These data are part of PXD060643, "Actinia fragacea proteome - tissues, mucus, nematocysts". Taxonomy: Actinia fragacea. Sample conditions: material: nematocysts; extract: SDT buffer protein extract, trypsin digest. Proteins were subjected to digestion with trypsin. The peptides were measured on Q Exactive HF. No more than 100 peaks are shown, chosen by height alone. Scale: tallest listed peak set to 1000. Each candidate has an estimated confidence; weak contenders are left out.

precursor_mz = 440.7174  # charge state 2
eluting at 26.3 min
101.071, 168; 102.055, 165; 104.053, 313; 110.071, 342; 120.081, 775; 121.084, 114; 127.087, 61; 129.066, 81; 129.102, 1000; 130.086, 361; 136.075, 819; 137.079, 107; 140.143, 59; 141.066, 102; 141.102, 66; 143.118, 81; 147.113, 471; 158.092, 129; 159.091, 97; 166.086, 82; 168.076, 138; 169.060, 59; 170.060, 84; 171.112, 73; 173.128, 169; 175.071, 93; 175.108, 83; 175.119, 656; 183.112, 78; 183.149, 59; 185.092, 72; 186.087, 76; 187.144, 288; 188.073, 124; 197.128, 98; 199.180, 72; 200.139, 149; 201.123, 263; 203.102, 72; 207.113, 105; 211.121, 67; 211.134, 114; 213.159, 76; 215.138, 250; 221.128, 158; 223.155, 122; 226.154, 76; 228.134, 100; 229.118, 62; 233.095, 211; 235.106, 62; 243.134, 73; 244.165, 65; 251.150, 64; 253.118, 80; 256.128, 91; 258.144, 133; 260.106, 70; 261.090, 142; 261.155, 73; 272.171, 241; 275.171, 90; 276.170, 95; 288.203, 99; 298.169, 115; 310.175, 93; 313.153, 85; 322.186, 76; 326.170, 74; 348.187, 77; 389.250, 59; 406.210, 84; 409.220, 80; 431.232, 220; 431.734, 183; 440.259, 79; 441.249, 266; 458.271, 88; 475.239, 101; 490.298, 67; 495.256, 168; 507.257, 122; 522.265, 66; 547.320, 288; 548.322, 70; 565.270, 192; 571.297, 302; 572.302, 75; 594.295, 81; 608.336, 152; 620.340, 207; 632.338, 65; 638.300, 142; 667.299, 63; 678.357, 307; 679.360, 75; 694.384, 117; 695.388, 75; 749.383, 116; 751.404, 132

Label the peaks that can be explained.
| m/z | ion |
|---|---|
| 147.113 | y1 +K |
| 275.171 | y2 +Q |
| 406.210 | y3 +M |
| 507.257 | y4 +T |
| 620.340 | y5 +L |
| 749.383 | y6 +E |
| 261.090 | b2 +ME |
| 129.102 | y1-18 |
| 130.086 | y1-17 |
| 258.144 | y2-17 |
| 233.095 | a2 |
| 101.071 | immonium Q |
| 102.055 | immonium E |
| 104.053 | immonium M |

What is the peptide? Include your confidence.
{"MELTMQK": "99%"}

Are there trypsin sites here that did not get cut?
No missed cleavages.

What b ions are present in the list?
b2.